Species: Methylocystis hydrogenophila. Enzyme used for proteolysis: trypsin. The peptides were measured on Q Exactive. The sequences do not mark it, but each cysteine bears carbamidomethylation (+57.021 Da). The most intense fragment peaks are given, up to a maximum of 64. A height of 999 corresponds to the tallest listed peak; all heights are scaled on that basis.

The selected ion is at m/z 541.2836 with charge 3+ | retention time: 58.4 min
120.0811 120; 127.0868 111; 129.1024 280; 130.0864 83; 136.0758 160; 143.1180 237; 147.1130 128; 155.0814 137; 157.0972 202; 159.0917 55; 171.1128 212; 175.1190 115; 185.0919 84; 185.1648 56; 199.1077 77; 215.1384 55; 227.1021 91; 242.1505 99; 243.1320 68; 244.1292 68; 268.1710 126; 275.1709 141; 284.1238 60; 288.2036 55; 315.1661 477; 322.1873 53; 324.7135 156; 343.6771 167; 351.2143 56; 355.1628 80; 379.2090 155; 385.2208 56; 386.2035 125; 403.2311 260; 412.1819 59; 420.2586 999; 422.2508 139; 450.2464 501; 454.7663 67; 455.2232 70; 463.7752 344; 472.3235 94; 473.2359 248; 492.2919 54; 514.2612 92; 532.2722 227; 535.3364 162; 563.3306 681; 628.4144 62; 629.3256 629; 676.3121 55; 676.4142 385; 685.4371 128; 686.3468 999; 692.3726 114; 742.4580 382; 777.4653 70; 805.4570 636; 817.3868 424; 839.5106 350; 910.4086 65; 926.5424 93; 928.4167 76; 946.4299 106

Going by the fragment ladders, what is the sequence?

Precursor neutral mass is 1620.829 Da (m/z 541.2836, charge state 3+).

With water plus a proton (19.018) as the starting point, the y ladder from the C-terminus reads:
y1 147.1130: +128.0952 = K
y ion 275.1709: +128.0579 = a gap that fits Q, or A + G (order open)
y ion 403.2311: +128.0602 = Q
y ion 532.2722: +129.0411 = E
y ion 629.3256: +97.0534 = P
y ion 686.3468: +57.0212 = G
y ion 817.3868: +131.0400 = M
y ion 946.4299: +129.0431 = E
Spacing between the final y ion and MH+: 675.41 = a stretch of undetermined residues

The b series goes from the N-terminus, and its starting value is a proton (1.007):
b ion 242.1505: +241.1432 = a gap that fits L/I + Q (order open)
b ion 379.2090: +137.0585 = H
b ion 450.2464: +71.0374 = A
b ion 563.3306: +113.0842 = L/I
b ion 676.4142: +113.0836 = L/I
b ion 805.4570: +129.0428 = E

Sequence with mass gaps: [241.1432]HALLEMGPEQ[128.0579]K. Leu and Ile weigh the same, so both are written L.

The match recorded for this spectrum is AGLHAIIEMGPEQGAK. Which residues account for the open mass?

The gap of 241.1432 is AGL, calculated 241.143.
The gap of 128.0579 is GA, calculated 128.059.
Whole peptide: calculated 1620.829 Da, measured 1620.829.

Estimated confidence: 99%
Assignments:
- 127.0868: GP-CO internal
- 129.1024: y1-H2O
- 130.0864: y1-NH3
- 143.1180: GL-CO internal
- 147.1130: y1
- 155.0814: GP internal
- 171.1128: GL internal
- 199.1077: PE-CO internal
- 215.1384: IE-CO internal
- 227.1021: PE internal
- 242.1505: b3
- 243.1320: IE internal
- 275.1709: y3
- 284.1238: GPE internal
- 315.1661: y6 2+
- 322.1873: LHA internal
- 343.6771: y7 2+
- 351.2143: a4
- 355.1628: PEQ internal
- 379.2090: b4
- 385.2208: y4-H2O
- 386.2035: y4-NH3
- 403.2311: y4
- 412.1819: GPEQ internal
- 422.2508: a5
- 450.2464: b5
- 514.2612: y5-H2O
- 532.2722: y5
- 535.3364: a6
- 563.3306: b6
- 629.3256: y6
- 676.4142: b7
- 686.3468: y7
- 777.4653: a8
- 805.4570: b8
- 817.3868: y8
- 928.4167: y9-H2O
- 946.4299: y9